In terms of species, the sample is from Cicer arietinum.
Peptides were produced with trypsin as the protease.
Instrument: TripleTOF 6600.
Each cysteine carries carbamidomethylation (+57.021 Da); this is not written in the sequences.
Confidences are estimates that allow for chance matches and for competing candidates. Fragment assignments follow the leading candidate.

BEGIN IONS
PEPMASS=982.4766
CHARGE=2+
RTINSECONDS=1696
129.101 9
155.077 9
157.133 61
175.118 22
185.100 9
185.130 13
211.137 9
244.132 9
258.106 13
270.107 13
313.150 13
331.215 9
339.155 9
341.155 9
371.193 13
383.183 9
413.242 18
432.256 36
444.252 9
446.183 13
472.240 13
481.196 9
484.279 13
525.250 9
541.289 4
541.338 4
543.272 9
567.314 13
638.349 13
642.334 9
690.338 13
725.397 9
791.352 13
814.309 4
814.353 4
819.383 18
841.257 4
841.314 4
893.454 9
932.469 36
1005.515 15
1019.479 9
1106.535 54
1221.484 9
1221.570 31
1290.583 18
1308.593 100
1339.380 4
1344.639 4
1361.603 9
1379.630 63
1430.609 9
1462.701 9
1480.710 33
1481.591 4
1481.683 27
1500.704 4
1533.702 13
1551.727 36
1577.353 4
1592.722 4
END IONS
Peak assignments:
- 157.133: a2
- 175.118: y1
- 185.130: b2
- 244.132: internal ATA
- 331.215: y3
- 413.242: b4
- 432.256: y4
- 484.279: b5
- 567.314: b6-H2O
- 638.349: b7-H2O
- 690.338: y6
- 725.397: b8-H2O
- 819.383: y7
- 932.469: y8
- 1106.535: y10
- 1221.570: y11
- 1290.583: y12-H2O
- 1308.593: y12
- 1361.603: y13-H2O
- 1379.630: y13
- 1533.702: y15-H2O
- 1551.727: y15
Peptide call: ALIDATASDSSLEEETGVR - confident
Modified residues: none
Calculated mass: 1962.9382 Da
Mass error: +0.2 ppm
Cleavages seen: 13 of 18
Protein: Probable aspartyl aminopeptidase (LOC101500969, A0A1S2Y7P2)
Protein positions: 280-298
Organism: Cicer arietinum
Measured neutral mass: 1962.939 Da
Stretches of unproven order: A1-L2, I3-D4, G17-V18